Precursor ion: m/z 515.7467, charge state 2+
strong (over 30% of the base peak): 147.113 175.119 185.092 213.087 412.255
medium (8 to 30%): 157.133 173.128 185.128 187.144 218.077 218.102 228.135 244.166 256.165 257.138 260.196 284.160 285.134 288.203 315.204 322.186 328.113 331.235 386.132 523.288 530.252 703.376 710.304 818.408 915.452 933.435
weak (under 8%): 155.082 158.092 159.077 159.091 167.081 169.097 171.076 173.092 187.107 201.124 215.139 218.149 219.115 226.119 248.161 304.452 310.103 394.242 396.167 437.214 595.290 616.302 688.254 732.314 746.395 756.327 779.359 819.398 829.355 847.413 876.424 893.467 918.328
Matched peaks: 147.113 y1, 185.092 a2, 201.124 y2-NH3, 213.087 b2, 218.149 y2, 310.103 b3-H2O, 315.204 y3, 328.113 b3, 394.242 y4-H2O, 412.255 y4, 523.288 y5-NH3, 703.376 y6, 818.408 y7, 915.452 y8
Leading candidate: DPDYQPPAK (99%)
Mods: none
Molecular formula: C46H67N11O16
Monoisotopic mass: 1029.4767 Da
Error: +2.1 ppm
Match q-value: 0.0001
Neutral mass: 1029.479 Da
Stretches of unproven order: Y4-Q5

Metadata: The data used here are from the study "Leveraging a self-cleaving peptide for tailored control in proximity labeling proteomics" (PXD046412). Species of origin: Homo sapiens. Experimental condition: material: cells; extract: streptavidin pull-down of biotinylated proteins. The protein sample was treated with trypsin for digestion. Source instrument: Q Exactive HF. The software merged each recognised isotope cluster into one peak at charge 1.